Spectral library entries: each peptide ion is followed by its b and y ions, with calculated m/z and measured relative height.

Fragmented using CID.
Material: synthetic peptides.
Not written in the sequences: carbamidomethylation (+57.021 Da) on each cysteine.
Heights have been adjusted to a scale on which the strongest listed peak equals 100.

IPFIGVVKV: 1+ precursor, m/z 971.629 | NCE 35
[345.2496] 2 <y_3>
[358.2125] 17 <b_3>
[444.3181] 1 <y_4>
[471.2966] 8 <b_4>
[501.3395] 11 <y_5>
[528.3181] 6 <b_5>
[614.4236] 24 <y_6>
[627.3865] 62 <b_6>
[726.4549] 100 <b_7>
[761.4920] 18 <y_7>
[854.5499] 80 <b_8>
[858.5447] 13 <y_8>

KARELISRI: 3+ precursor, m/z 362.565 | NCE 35
[132.1019] 1 <y_1>
[188.1212] 1 <y_3++>
[200.1394] 1 <b_2>
[243.1452] 3 <b_4++>
[244.6632] 4 <y_4++>
[288.2030] 1 <y_2>
[299.6872] 3 <b_5++>
[301.2052] 1 <y_5++>
[375.2350] 27 <y_3>
[443.7771] 6 <y_7++>
[477.7958] 13 <b_8++>
[479.2956] 100 <y_8++>
[485.2831] 1 <b_4>
[488.3191] 12 <y_4>
[598.3671] 1 <b_5>
[601.4032] 4 <y_5>
[711.4512] 1 <b_6>
[730.4457] 1 <y_6>

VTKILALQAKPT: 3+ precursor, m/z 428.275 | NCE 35
[165.1128] 1 <b_3++>
[173.1103] 3 <y_3++>
[201.1234] 6 <b_2>
[208.6288] 1 <y_4++>
[217.1183] 5 <y_2>
[272.6581] 12 <y_5++>
[329.2001] 18 <y_6++>
[329.2183] 18 <b_3>
[345.2133] 5 <y_3>
[364.7187] 7 <y_7++>
[370.2574] 24 <b_7++>
[416.2504] 82 <y_4>
[421.2607] 2 <y_8++>
[434.2867] 2 <b_8++>
[442.3024] 2 <b_4>
[469.8053] 3 <b_9++>
[477.8028] 2 <y_9++>
[533.8528] 7 <b_10++>
[541.8502] 30 <y_10++>
[544.3090] 29 <y_5>
[555.3865] 8 <b_5>
[582.3792] 100 <b_11++>
[592.3741] 28 <y_11++>
[626.4236] 19 <b_6>
[657.3930] 3 <y_6>
[728.4301] 1 <y_7>
[739.5076] 9 <b_7>
[841.5142] 1 <y_8>
[867.5662] 1 <b_8>
[938.6033] 1 <b_9>
[954.5983] 1 <y_9>

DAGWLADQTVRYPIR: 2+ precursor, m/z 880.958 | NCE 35
[288.2030] 1 <y_2>
[385.2558] 4 <y_3>
[430.1721] 1 <b_4>
[452.7718] 1 <y_7++>
[516.8011] 45 <y_8++>
[543.2562] 1 <b_5>
[548.3191] 5 <y_4>
[574.3146] 2 <y_9++>
[607.3016] 1 <b_11++>
[609.8331] 1 <y_10++>
[614.2933] 1 <b_6>
[666.3751] 1 <y_11++>
[704.4202] 1 <y_5>
[729.3203] 1 <b_7>
[737.3597] 1 <b_13++>
[759.4148] 2 <y_12++>
[787.9255] 4 <y_13++>
[793.9017] 1 <b_14++>
[803.4886] 1 <y_6>
[823.4441] 100 <y_14++>
[857.3788] 1 <b_8>
[904.5363] 1 <y_7>
[958.4265] 1 <b_9>
[1032.5948] 5 <y_8>
[1057.4949] 1 <b_10>
[1147.6218] 1 <y_9>
[1213.5961] 3 <b_11>
[1218.6589] 1 <y_10>
[1331.7430] 1 <y_11>
[1376.6593] 2 <b_12>
[1473.7122] 1 <b_13>
[1586.7961] 4 <b_14>

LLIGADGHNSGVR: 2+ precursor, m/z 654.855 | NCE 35
[227.1754] 8 <b_2>
[274.1874] 6 <y_2>
[331.2088] 4 <y_3>
[335.1750] 1 <y_6++>
[340.2595] 3 <b_3>
[389.2163] 1 <b_8++>
[397.2809] 3 <b_4>
[418.2408] 9 <y_4>
[421.1992] 3 <y_8++>
[446.2378] 3 <b_9++>
[456.7177] 3 <y_9++>
[468.3181] 3 <b_5>
[485.2285] 32 <y_10++>
[518.2645] 3 <b_11++>
[532.2838] 18 <y_5>
[541.7705] 100 <y_11++>
[567.7988] 10 <b_12++>
[583.3450] 9 <b_6>
[598.3126] 19 <y_12++>
[640.3665] 7 <b_7>
[669.3427] 7 <y_6>
[726.3641] 24 <y_7>
[777.4254] 10 <b_8>
[841.3911] 18 <y_8>
[891.4683] 6 <b_9>
[912.4282] 9 <y_9>
[969.4497] 32 <y_10>
[978.5003] 4 <b_10>
[1035.5217] 5 <b_11>
[1082.5337] 12 <y_11>
[1134.5902] 9 <b_12>
[1195.6178] 1 <y_12>

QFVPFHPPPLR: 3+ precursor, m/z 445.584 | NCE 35
[175.1190] 1 <y_1>
[193.1315] 1 <y_3++>
[241.6579] 1 <y_4++>
[276.1343] 2 <b_2>
[288.2030] 1 <y_2>
[290.1843] 16 <y_5++>
[375.2027] 2 <b_3>
[378.6950] 1 <b_6++>
[385.2558] 1 <y_3>
[427.2214] 4 <b_7++>
[432.2480] 2 <y_7++>
[472.2554] 1 <b_4>
[480.7743] 100 <y_8++>
[482.3085] 2 <y_4>
[524.2742] 1 <b_9++>
[530.3085] 7 <y_9++>
[579.3613] 8 <y_5>
[603.8428] 1 <y_10++>
[619.3239] 1 <b_5>
[716.4202] 1 <y_6>
[756.3828] 1 <b_6>

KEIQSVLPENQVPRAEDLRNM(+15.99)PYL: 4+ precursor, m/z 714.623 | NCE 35
[250.1474] 1 <b_4++>
[258.1448] 1 <b_2>
[293.6634] 1 <b_5++>
[295.1652] 1 <y_2>
[343.1976] 2 <b_6++>
[371.2289] 1 <b_3>
[392.2180] 5 <y_3>
[399.7396] 7 <b_7++>
[448.2660] 1 <b_8++>
[461.7444] 1 <y_7++>
[497.5855] 1 <y_12+++>
[499.2875] 2 <b_4>
[512.7873] 2 <b_9++>
[519.2579] 1 <y_8++>
[530.6083] 3 <y_13+++>
[539.2534] 2 <y_4>
[540.3019] 1 <b_14+++>
[563.9810] 1 <b_15+++>
[569.8088] 3 <b_10++>
[573.2945] 1 <y_14+++>
[586.3195] 2 <b_5>
[606.9951] 2 <b_16+++>
[611.3088] 2 <y_15+++>
[619.2977] 1 <y_10++>
[633.8381] 23 <b_11++>
[645.3375] 2 <b_17+++>
[653.2963] 1 <y_5>
[683.3723] 10 <b_12++>
[685.3879] 19 <b_6>
[686.6740] 100 <y_17+++>
[697.3483] 8 <y_11++>
[745.8746] 19 <y_12++>
[757.3914] 1 <y_19+++>
[773.0801] 5 <b_20+++>
[786.4021] 3 <y_20+++>
[795.4089] 12 <y_13++>
[798.4720] 34 <b_7>
[809.9492] 3 <b_14++>
[829.0883] 3 <y_21+++>
[845.4678] 7 <b_15++>
[854.4429] 3 <b_22+++>
[859.4382] 8 <y_14++>
[866.7830] 2 <y_22+++>
[908.7973] 49 <b_23+++>
[909.7972] 15 <y_23+++>
[909.9891] 15 <b_16++>
[916.4596] 8 <y_15++>
[922.4815] 1 <y_7>
[967.5025] 3 <b_17++>
[980.9809] 2 <y_16++>
[1024.5674] 2 <b_9>
[1029.5073] 41 <y_17++>
[1037.5084] 1 <y_8>
[1086.0493] 2 <y_18++>
[1135.5835] 1 <y_19++>
[1138.6102] 1 <b_10>
[1159.1166] 1 <b_20++>
[1166.5510] 1 <y_9>
[1179.0995] 1 <y_20++>
[1237.5881] 1 <y_10>
[1266.6688] 1 <b_11>
[1299.6709] 1 <y_22++>
[1365.7373] 1 <b_12>
[1462.7900] 1 <b_13>

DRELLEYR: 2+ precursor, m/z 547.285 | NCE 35
[175.1190] 3 <y_1>
[272.1353] 1 <b_2>
[314.1767] 1 <b_5++>
[338.1823] 66 <y_2>
[347.2001] 1 <y_5++>
[401.1779] 1 <b_3>
[411.7214] 1 <y_6++>
[460.2296] 1 <b_7++>
[467.2249] 2 <y_3>
[489.7720] 100 <y_7++>
[514.2620] 1 <b_4>
[580.3090] 3 <y_4>
[627.3461] 6 <b_5>
[693.3930] 4 <y_5>
[756.3887] 66 <b_6>
[822.4356] 6 <y_6>
[919.4520] 5 <b_7>

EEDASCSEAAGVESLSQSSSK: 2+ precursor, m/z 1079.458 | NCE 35
[321.1768] 1 <y_3>
[374.1194] 1 <b_3>
[408.2089] 7 <y_4>
[445.1565] 1 <b_4>
[526.2669] 1 <y_10++>
[532.1885] 1 <b_5>
[536.2675] 5 <y_5>
[590.2962] 1 <y_12++>
[623.2995] 32 <y_6>
[690.3361] 1 <y_14++>
[692.2192] 2 <b_6>
[736.3835] 8 <y_7>
[779.2512] 2 <b_7>
[813.8674] 1 <y_16++>
[823.4156] 38 <y_8>
[857.3834] 4 <y_17++>
[908.2938] 7 <b_8>
[950.4155] 5 <y_19++>
[952.4582] 77 <y_9>
[979.3309] 12 <b_9>
[1050.3680] 21 <b_10>
[1051.5266] 20 <y_10>
[1107.3895] 4 <b_11>
[1108.5481] 100 <y_11>
[1179.5852] 54 <y_12>
[1206.4579] 22 <b_12>
[1250.6223] 46 <y_13>
[1335.5005] 12 <b_13>
[1379.6649] 12 <y_14>
[1422.5326] 3 <b_14>
[1466.6969] 21 <y_15>
[1535.6166] 10 <b_15>
[1622.6487] 3 <b_16>
[1626.7275] 11 <y_16>
[1713.7596] 10 <y_17>
[1750.7073] 4 <b_17>
[1784.7968] 1 <y_18>
[1837.7393] 3 <b_18>
[1899.8236] 1 <y_19>
[1924.7712] 1 <b_19>

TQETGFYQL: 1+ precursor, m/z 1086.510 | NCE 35
[359.1561] 4 <b_3>
[423.2238] 8 <y_3>
[460.2038] 3 <b_4>
[517.2253] 6 <b_5>
[570.2922] 8 <y_4>
[627.3137] 9 <y_5>
[664.2937] 43 <b_6>
[728.3614] 47 <y_6>
[827.3570] 74 <b_7>
[857.4039] 41 <y_7>
[955.4156] 100 <b_8>
[985.4625] 1 <y_8>

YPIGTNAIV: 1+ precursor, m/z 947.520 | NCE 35
[374.2074] 2 <b_3>
[431.2289] 1 <b_4>
[517.2980] 1 <y_5>
[532.2766] 1 <b_5>
[574.3195] 1 <y_6>
[646.3195] 7 <b_6>
[687.4036] 2 <y_7>
[717.3566] 14 <b_7>
[784.4564] 4 <y_8>
[830.4407] 100 <b_8>

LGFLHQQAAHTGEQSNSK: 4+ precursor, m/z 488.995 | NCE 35
[147.1128] 2 <y_1>
[171.1128] 84 <b_2>
[174.5975] 1 <y_3++>
[218.1135] 1 <y_4++>
[234.1448] 9 <y_2>
[282.1428] 2 <y_5++>
[284.6657] 17 <b_5++>
[318.1812] 40 <b_3>
[346.6641] 3 <y_6++>
[348.1878] 5 <y_3>
[348.6950] 11 <b_6++>
[353.5002] 4 <y_10+++>
[368.5297] 16 <b_10+++>
[375.1748] 8 <y_7++>
[377.1793] 2 <y_11+++>
[402.2122] 26 <b_11+++>
[412.7243] 13 <b_7++>
[419.8654] 3 <y_12+++>
[421.2194] 13 <b_12+++>
[425.6987] 82 <y_8++>
[431.2653] 10 <b_4>
[435.2198] 35 <y_4>
[448.2429] 8 <b_8++>
[462.5516] 66 <y_13+++>
[464.2336] 28 <b_13+++>
[494.2281] 15 <y_9++>
[506.9198] 13 <b_14+++>
[529.7467] 20 <y_10++>
[552.2909] 100 <b_10++>
[563.2784] 28 <y_5>
[565.2653] 87 <y_11++>
[568.3242] 42 <b_5>
[594.9554] 12 <y_16+++>
[602.9554] 34 <b_17+++>
[629.2946] 39 <y_12++>
[631.3254] 5 <b_12++>
[692.3210] 22 <y_6>
[693.3239] 77 <y_13++>
[695.8467] 13 <b_13++>
[696.3828] 20 <b_6>
[749.3424] 41 <y_7>
[759.8760] 14 <b_14++>
[761.8533] 51 <y_14++>
[818.3953] 12 <y_15++>
[850.3901] 30 <y_8>
[860.4135] 2 <b_16++>
[895.4785] 2 <b_8>
[966.5156] 7 <b_9>
[987.4490] 2 <y_9>
[1058.4861] 1 <y_10>
[1257.5818] 1 <y_12>